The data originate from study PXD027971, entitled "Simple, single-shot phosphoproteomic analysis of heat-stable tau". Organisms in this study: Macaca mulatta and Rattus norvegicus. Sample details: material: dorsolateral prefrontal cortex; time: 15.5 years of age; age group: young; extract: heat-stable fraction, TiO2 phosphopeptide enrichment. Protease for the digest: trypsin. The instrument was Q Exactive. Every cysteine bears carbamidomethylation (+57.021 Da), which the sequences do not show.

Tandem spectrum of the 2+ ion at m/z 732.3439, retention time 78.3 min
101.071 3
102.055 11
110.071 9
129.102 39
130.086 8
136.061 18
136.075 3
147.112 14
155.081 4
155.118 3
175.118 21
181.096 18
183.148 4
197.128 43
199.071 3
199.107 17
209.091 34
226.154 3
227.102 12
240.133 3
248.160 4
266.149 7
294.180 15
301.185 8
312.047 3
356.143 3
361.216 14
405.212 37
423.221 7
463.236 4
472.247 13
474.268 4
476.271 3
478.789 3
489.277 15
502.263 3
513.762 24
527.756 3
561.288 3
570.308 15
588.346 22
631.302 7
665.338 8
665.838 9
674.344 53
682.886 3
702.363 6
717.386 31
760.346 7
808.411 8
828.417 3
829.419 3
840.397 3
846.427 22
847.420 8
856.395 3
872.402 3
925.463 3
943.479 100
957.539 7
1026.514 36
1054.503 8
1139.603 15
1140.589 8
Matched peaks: y(1)+ at 175.118, y(3)+ at 361.216, y(4)+ at 489.277, y(5)+ at 588.346, y(6)+ at 717.386, y(7)+ at 846.427, y(8)+ at 943.479, y(8)++ at 472.247, b(2)+ at 227.102, y(7)-H2O+ at 828.417, y(8)-H2O+ at 925.463, y(8)-H2O++ at 463.236, y(9)-H3PO4+ at 1026.514, y(9)-H3PO4++ at 513.762, y(10)-H3PO4+ at 1139.603, y(10)-H3PO4++ at 570.308, b(2)-H2O+ at 209.091, b(4)-H3PO4+ at 423.221, a(1)+ at 102.055, a(2)+ at 199.107, int PEE at 356.143, imm(Q) at 101.071, y(7)-H2O+ isotope at 829.419
Ranked matches:
  EPLT(ph)PEEVQSVR (almost certain, 99%)
Modifications: phosphorylation on T4
Intensity explained: 51%
Bond coverage: 8 of 11
Protein: Anamorsin (CIAPIN1, H9FXF1)
Location: 133-144
Organism: Macaca mulatta
Neutral mass: 1462.673 Da
Order taken from the database: E1-P2, L3-T4, S10-V11